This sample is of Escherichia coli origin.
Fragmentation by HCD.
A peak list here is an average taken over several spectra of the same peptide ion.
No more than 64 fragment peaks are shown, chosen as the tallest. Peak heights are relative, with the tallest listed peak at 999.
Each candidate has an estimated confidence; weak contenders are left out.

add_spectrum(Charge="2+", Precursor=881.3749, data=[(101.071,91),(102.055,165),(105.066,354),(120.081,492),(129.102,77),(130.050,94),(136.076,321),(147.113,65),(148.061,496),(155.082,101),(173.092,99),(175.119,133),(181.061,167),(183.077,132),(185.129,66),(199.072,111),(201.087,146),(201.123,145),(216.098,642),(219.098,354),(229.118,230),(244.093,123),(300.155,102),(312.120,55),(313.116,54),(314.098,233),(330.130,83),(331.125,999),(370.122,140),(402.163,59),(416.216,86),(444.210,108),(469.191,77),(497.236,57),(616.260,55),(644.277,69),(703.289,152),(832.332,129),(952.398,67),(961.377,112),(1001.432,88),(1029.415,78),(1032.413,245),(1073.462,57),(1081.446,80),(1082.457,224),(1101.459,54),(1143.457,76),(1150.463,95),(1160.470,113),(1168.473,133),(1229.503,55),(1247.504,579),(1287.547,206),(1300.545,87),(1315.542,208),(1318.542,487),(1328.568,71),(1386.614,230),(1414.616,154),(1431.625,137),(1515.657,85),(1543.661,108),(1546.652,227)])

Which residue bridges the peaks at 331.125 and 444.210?
With a residue mass of 113.084, leucine or isoleucine (L/I) matches the gap of 113.085.

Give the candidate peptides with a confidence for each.
SQDLASQAEESFVEAE with a sodium ion in place of a proton (+21.982 Da); the site is not settled
Estimated probability: 0.99
Not ruled out: n/a

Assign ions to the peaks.
101.071: Q immonium
102.055: E immonium
120.081: F immonium
130.050: y1-H2O
148.061: y1
185.129: int(LA)
199.072: b2-NH3
201.087: y2-H2O
201.123: int(DL-CO)
216.098: b2
219.098: y2
229.118: int(DL)
244.093: int(QD)
300.155: int(DLA)
312.120: int(AEE-H2O)
313.116: b3-H2O
314.098: b3-NH3
330.130: int(AEE)
331.125: b3
370.122: y3
416.216: a4
444.210: b4
469.191: y4
497.236: b5-H2O
616.260: y5
703.289: y6
832.332: y7
961.377: y8
1032.413: y9
1160.470: y10
1229.503: y11-H2O
1247.504: y11
1318.542: y12
1431.625: y13
1515.657: a14
1543.661: b14
1546.652: y14